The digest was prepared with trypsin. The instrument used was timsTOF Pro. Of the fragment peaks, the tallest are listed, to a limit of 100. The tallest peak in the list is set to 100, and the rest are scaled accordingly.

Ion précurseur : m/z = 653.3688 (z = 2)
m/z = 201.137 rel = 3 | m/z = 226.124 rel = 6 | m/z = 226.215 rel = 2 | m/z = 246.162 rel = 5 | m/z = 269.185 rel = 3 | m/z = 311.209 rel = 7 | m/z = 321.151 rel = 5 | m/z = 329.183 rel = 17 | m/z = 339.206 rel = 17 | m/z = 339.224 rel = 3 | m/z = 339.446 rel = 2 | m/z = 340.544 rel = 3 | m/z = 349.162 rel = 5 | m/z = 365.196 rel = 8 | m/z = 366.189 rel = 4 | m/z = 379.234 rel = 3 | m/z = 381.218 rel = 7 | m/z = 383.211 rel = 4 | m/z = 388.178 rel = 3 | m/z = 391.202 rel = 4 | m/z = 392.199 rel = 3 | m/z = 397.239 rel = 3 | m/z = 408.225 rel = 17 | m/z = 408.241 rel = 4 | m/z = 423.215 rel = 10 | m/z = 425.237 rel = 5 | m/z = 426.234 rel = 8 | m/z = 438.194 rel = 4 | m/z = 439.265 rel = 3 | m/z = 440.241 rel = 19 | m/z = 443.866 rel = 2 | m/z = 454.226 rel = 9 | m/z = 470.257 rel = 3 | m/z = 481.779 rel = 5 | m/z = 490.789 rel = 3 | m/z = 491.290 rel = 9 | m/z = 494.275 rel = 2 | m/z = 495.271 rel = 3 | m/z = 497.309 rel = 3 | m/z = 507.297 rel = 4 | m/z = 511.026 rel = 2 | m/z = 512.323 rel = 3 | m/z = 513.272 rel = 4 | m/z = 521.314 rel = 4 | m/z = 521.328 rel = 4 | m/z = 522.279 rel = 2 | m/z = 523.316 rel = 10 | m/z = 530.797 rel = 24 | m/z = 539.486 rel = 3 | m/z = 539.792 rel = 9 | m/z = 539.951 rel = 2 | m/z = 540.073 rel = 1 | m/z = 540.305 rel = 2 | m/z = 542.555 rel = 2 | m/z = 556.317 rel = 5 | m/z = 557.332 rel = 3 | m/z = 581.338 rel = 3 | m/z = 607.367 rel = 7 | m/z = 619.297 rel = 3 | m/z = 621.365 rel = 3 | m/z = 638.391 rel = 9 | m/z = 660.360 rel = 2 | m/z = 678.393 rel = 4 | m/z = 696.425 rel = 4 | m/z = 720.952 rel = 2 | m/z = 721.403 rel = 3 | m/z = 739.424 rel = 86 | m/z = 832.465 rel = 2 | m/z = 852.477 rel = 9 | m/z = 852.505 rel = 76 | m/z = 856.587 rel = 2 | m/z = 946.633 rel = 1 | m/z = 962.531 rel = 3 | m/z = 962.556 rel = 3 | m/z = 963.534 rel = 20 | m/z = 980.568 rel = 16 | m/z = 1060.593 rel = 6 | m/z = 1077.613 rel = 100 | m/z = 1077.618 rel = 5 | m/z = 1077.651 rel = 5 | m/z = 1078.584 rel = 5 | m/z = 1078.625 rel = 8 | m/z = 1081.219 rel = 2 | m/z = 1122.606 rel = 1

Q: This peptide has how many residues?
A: Residue count: 12.

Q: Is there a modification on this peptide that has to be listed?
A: No modification to report.

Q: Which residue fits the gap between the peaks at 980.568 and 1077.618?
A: They sit 97.050 apart, and that matches proline (P) (residue mass 97.053).

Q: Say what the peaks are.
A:
y3 383.211
y4 440.241
y7 739.424
y8 852.505
y9 980.568
y9++ 490.789
y10 1077.618
b4 454.226
b10 1060.593
b10++ 530.797
y3-NH3 366.189
y4-NH3 423.215
y5-NH3 522.279
y7-H2O 721.403
y9-H2O 962.556
y9-NH3 963.534
y9-H2O++ 481.779
a4 426.234
QLS internal 329.183
IPQ internal 339.206
VGHA internal 365.196
PQLSIV internal 638.391

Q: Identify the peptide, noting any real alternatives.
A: DIPQLSIVGHAR
P(correct): 0.99

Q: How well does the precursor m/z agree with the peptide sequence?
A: Calc. m/z 653.3673, error +2.3 ppm.

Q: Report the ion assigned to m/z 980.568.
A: The identity of the m/z 980.568 peak is y9: the last 9 residues (QLSIVGHAR), charge 1+.

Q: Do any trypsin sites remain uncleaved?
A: Count: 0.

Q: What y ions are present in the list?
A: y3, y4, y7, y8, y9 and y10.